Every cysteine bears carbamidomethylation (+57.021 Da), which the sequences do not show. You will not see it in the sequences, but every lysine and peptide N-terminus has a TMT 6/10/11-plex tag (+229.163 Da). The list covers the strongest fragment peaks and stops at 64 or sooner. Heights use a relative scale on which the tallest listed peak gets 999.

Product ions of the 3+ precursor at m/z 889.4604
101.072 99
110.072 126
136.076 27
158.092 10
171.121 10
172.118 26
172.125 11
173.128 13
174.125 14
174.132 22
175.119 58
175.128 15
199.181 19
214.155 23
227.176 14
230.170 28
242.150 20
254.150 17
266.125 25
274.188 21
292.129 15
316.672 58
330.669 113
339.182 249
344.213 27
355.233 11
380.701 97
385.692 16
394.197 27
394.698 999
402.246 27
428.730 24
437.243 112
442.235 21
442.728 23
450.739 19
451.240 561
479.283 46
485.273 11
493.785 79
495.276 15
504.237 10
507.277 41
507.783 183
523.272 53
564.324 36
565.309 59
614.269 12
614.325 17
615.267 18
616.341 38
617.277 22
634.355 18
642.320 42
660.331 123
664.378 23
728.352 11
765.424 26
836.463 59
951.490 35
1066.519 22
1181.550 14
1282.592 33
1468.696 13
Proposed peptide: GGYH[Oxidation]QLIIASVTDDDATVYQVR (leaning)
Measured neutral mass: 2665.359 Da
Assignments:
mz,ion
101.072,immonium Q
110.072,immonium H
136.076,immonium Y
158.092,y1-NH3
175.119,y1
199.181,internal LI-CO
214.155,internal QL-CO
227.176,internal LI
230.170,intact tag
242.150,internal QL
274.188,y2
292.129,internal YQ
330.669,b4^2
344.213,b2
355.233,internal QLI
385.692,b5-H2O^2
394.698,b5^2
402.246,y3
442.235,b6-H2O^2
442.728,b6-NH3^2
451.240,b6^2
479.283,a3
507.277,b3
507.783,b7^2
564.324,b8^2
565.309,y4
634.355,b10-H2O^2
642.320,b4-H2O
660.331,b4
664.378,y5
765.424,y6
836.463,y7
951.490,y8
1066.519,y9
1181.550,y10
1282.592,y11
1468.696,y13

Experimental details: Taxonomy: Mus musculus. Recorded for this sample: strain: C57BL/6 background; material: tibialis anterior muscle; health: mixed: healthy and Duchenne muscular dystrophy models; time: 16 weeks of age; multiplexed genotypes: wild type, mdx, mdx52 (3 mice each); fraction: IEF fraction 49. Digestion of the proteins employed trypsin. MS/MS on Q Exactive, fragmentation by HCD.